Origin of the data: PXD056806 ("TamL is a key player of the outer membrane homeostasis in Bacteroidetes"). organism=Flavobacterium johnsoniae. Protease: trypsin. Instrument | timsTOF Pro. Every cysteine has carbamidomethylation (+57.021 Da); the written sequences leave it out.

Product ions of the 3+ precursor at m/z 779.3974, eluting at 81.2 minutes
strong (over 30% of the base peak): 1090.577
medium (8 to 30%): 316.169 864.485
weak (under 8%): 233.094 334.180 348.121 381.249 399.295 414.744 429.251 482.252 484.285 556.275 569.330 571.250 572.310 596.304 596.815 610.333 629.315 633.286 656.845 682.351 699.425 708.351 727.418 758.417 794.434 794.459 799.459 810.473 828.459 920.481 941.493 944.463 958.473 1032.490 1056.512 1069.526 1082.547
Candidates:
1. MLALQGITMDATPEAIAYLADK, probability 90%
Molecular formula: C103H170N24O33S2
Precursor error: -4.3 ppm
Intensity explained: 57%
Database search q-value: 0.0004
Protein match: Chaperone protein ClpB (clpB, A5FED1)
Residues the ladder does not order: M1-A3, Q5-I7, M9-T12, P13-E14, A15-K22
Annotation:
864.49,y8
1090.58,y10
316.17,b3
429.25,b4
727.42,b7
828.46,b8
941.49,b9-H2O
1056.51,b10-H2O
699.43,a7
233.09,int TM
348.12,int TMD